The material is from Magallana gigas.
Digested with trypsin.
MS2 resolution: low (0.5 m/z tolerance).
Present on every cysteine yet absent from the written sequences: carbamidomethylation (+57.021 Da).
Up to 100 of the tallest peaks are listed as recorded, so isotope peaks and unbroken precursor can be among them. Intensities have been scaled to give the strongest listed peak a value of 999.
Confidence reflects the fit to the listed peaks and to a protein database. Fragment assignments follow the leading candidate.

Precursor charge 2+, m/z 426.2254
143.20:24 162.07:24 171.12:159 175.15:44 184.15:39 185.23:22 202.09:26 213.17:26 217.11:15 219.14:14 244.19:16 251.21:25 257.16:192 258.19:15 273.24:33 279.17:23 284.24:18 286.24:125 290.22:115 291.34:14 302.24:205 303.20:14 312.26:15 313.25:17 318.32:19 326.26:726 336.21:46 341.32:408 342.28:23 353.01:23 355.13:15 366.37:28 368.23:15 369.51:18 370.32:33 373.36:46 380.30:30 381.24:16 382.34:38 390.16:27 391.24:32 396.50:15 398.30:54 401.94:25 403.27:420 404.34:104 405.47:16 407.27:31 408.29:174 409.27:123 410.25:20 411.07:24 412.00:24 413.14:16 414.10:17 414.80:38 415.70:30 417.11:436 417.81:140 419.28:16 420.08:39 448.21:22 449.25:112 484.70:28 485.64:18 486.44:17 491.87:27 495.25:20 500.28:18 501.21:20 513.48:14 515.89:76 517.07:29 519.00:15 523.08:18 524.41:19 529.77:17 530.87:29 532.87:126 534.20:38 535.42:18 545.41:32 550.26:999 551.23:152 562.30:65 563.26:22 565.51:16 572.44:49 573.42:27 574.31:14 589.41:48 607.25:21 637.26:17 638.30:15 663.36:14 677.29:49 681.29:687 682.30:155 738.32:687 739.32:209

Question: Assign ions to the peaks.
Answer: [(143.20, "a2"), (171.12, "b2"), (175.15, "y1"), (290.22, "y2"), (302.24, "b3"), (341.32, "y5²⁺"), (403.27, "y3"), (404.34, "y3 13C"), (417.11, "parent-H2O²⁺"), (449.25, "b4"), (550.26, "y4"), (551.23, "y4 13C"), (562.30, "b5"), (563.26, "b5 13C"), (677.29, "b6"), (681.29, "y5"), (682.30, "y5 13C"), (738.32, "y6"), (739.32, "y6 13C")]

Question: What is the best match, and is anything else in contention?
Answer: IGMFLDR (confidence 0.99)

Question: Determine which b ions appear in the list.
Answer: b2, b3, b4, b5 and b6.

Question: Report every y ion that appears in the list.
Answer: y1, y2, y3, y4, y5 and y6.

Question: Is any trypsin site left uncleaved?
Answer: None present.